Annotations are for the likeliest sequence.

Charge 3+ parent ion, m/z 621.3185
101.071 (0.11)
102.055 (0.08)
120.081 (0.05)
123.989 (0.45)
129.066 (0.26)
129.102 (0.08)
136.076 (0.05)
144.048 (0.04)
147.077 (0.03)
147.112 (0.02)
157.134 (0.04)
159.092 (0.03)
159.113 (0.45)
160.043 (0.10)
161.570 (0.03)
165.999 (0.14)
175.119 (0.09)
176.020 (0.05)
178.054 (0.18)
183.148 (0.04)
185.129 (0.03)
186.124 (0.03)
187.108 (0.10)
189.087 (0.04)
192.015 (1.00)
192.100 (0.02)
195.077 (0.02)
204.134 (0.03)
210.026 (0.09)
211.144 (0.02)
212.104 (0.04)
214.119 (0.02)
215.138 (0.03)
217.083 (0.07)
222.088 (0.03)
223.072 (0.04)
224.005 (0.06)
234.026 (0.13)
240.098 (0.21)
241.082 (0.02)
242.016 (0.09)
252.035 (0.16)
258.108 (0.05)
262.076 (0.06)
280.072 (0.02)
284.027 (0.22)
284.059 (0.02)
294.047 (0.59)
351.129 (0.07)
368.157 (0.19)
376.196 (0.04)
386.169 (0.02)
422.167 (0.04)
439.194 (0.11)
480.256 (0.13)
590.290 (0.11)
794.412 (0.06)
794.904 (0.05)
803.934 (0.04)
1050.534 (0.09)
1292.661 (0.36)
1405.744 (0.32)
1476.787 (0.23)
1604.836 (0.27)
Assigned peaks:
mz,ion
175.119,y1 +R
480.256,y4 +FSA
376.196,y6^2 +RD
1050.534,y9 +AID
590.290,y10^2 +E
1292.661,y11 +I
1405.744,y12 +L
1476.787,y13 +A
1604.836,y14 +Q
258.108,b2 +EQ
386.169,b3 +Q
240.098,b2-18
241.082,b2-17
368.157,b3-18
439.194,b4-18
794.412,b7-18
102.055,a1
101.071,imm. Q
120.081,imm. F
ID: EQQALIEAIDRDFSAR, almost certain, 99%
Molecular formula: C79H128N24O28
Calculated mass: 1860.9330 Da
Error: +0.4 ppm
Explained intensity: 33%
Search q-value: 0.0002
Measured neutral mass: 1860.934 Da
Residues the ladder does not order: E1-Q2, A8-D10, R11-D12, F13-A15

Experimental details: The proteins underwent trypsin digestion. The experiment used Orbitrap Fusion as its mass spectrometer. Charge deconvolution was applied to those fragments whose charge was readable.